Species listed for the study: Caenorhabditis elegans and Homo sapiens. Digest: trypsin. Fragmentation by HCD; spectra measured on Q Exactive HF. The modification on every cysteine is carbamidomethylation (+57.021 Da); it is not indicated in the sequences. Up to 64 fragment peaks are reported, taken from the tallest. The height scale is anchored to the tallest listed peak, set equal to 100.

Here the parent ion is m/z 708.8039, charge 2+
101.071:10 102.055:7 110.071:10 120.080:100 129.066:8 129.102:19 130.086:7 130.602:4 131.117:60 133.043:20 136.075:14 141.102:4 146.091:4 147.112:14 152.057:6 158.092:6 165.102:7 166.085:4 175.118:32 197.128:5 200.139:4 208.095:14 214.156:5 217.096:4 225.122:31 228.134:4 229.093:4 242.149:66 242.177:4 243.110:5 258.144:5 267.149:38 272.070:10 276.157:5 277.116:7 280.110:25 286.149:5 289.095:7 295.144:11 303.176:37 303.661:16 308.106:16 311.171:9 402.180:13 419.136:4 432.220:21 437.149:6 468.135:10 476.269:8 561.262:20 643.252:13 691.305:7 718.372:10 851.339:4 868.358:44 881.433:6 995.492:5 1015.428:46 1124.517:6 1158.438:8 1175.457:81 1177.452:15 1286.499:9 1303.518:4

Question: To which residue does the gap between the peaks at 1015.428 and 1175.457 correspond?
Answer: That is a gap of 160.029, so it matches cysteine (C) with carbamidomethylation (residue mass 160.031).

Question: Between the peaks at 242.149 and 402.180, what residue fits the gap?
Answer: The step is 160.031; cysteine (C) with carbamidomethylation has residue mass 160.031 and matches it.

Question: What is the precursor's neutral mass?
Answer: (m/z − 1.00728) × 2 = 1415.593 Da.

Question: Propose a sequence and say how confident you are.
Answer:
1. IQCFCFEEQR 99%

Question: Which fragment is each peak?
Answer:
m/z 175.118: y1
m/z 303.176: y2
m/z 432.220: y3
m/z 561.262: y4
m/z 868.358: y6
m/z 1015.428: y7
m/z 1175.457: y8
m/z 1303.518: y9
m/z 242.149: b2
m/z 402.180: b3
m/z 158.092: y1-NH3
m/z 286.149: y2-NH3
m/z 691.305: y5-NH3
m/z 851.339: y6-NH3
m/z 1158.438: y8-NH3
m/z 1286.499: y9-NH3
m/z 643.252: y9-H2O 2+
m/z 225.122: b2-NH3
m/z 214.156: a2
m/z 277.116: internal-FE
m/z 280.110: internal-CF-CO
m/z 289.095: internal-QC
m/z 308.106: internal-CF
m/z 419.136: internal-CFE-H2O
m/z 437.149: internal-CFE
m/z 468.135: internal-CFC
m/z 101.071: imm(Q)
m/z 102.055: imm(E)
m/z 120.080: imm(F)
m/z 133.043: imm(C(cam))

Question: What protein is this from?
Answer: Cytochrome c oxidase assembly protein COX11, mitochondrial (COX11, Q9Y6N1, Homo sapiens), residues 215 to 224.

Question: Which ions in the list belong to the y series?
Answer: y1, y2, y3, y4, y6, y7, y8 and y9.